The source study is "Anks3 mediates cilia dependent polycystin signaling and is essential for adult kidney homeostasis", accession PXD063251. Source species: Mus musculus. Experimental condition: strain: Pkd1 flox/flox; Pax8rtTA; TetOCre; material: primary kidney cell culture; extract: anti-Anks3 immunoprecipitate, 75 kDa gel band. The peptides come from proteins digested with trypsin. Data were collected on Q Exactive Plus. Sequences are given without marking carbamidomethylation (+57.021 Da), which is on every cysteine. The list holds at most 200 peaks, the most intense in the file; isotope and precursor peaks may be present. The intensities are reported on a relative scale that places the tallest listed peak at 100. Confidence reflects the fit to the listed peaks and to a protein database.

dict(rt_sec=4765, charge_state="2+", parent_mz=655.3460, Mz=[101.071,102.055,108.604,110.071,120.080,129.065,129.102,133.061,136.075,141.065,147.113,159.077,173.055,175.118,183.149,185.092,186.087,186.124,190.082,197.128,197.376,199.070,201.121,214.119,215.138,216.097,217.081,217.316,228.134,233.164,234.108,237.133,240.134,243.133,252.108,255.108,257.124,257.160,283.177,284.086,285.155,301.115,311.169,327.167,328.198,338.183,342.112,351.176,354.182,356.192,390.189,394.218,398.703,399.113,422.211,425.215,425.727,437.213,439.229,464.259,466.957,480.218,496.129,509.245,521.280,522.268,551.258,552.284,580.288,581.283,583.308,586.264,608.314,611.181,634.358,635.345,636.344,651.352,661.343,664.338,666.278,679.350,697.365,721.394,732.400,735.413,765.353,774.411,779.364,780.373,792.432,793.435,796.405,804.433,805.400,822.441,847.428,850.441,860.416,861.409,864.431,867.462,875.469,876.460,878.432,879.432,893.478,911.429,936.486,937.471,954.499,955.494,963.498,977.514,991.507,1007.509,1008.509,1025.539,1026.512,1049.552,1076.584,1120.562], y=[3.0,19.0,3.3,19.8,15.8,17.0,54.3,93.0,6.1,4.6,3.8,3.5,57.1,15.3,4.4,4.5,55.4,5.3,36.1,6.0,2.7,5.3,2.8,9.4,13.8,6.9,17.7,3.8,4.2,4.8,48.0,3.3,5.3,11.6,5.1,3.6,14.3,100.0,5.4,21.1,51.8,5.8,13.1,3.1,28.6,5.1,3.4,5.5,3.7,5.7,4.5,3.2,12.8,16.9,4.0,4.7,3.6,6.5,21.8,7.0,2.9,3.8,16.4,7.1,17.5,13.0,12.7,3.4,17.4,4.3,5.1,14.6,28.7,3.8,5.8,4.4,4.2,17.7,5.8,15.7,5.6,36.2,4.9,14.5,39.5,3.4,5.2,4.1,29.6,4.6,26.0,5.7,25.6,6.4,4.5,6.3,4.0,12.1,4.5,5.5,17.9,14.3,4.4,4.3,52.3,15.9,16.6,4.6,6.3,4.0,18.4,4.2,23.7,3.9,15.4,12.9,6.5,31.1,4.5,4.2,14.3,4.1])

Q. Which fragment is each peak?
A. 101.071 = a2 | 110.071 = immonium H | 129.065 = b2 | 133.061 = y1 | 186.087 = b3 | 214.119 = internal-GGV | 216.097 = y2-18 | 217.081 = y2-17 | 228.134 = internal-GVA | 234.108 = y2 | 257.160 = a4 | 285.155 = b4 | 328.198 = a5 | 338.183 = b5-18 | 351.176 = internal-NHV | 356.192 = b5 | 422.211 = internal-GLNH | 425.215 = b6-18 | 425.727 = y8-17^2+ | 464.259 = internal-LNHV | 679.350 = y6-18 | 697.365 = y6 | 792.432 = y7-18 | 793.435 = y7-18 isotope | 850.441 = y8-17 | 864.431 = b10 | 867.462 = y8 | 936.486 = y9-18 | 937.471 = y9-17 | 954.499 = y9 | 955.494 = y9 isotope | 963.498 = b11 | 1025.539 = y10 | 1076.584 = b12

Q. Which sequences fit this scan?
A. AGGVASGLNHVLTN (confidence 0.99)